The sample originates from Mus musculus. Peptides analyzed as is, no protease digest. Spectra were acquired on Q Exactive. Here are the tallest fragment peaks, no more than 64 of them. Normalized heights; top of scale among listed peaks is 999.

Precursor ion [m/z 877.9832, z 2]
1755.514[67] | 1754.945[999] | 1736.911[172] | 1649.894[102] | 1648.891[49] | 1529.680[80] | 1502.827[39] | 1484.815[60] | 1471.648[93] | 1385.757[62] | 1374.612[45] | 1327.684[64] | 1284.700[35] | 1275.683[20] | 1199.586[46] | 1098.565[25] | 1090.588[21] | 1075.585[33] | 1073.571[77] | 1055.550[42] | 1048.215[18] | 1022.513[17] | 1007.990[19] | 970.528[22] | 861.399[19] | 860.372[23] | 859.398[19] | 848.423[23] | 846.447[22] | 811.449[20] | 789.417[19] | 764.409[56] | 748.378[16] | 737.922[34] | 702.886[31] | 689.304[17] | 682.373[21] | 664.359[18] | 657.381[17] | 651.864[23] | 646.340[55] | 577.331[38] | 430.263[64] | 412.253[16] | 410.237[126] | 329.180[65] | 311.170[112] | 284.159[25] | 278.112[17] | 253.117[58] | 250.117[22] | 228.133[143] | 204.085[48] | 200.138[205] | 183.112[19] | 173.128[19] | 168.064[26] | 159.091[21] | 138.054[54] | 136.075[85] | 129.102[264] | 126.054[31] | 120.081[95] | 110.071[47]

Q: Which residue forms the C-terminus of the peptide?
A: S (serine).

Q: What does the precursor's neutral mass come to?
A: 1753.952 Da, where the mass equals 2 times (m/z − 1.00728).

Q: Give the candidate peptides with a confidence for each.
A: NITVKTESTVKTTVFS
Chance of being right: 99%

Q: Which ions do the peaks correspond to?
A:
- precursor, 1754.945
- a2, 200.138
- b2, 228.133
- b4-H2O, 410.237
- b3-H2O, 311.170
- b15, 1649.894
- imm(F), 120.081
- b10, 1073.571
- b3, 329.180
- y12, 1327.684
- TVKT internal, 430.263
- b13-H2O, 1385.757
- b14-H2O, 1484.815
- y2, 253.117
- y14^2, 764.409
- y11, 1199.586
- b10-H2O, 1055.550
- b14, 1502.827
- b12-H2O, 1284.700
- y10, 1098.565
- b12^2, 651.864
- y6, 682.373
- y12^2, 664.359
- b6, 657.381

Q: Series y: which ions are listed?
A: y2, y6, y10, y11, y12 and y14.

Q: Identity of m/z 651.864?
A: m/z 651.864 is identified as b12^2, representing the first 12 residues (NITVKTESTVKT), charge 2+.

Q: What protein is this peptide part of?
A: Fatty acid-binding protein 5 (Fabp5, Q05816), residues 51 to 66.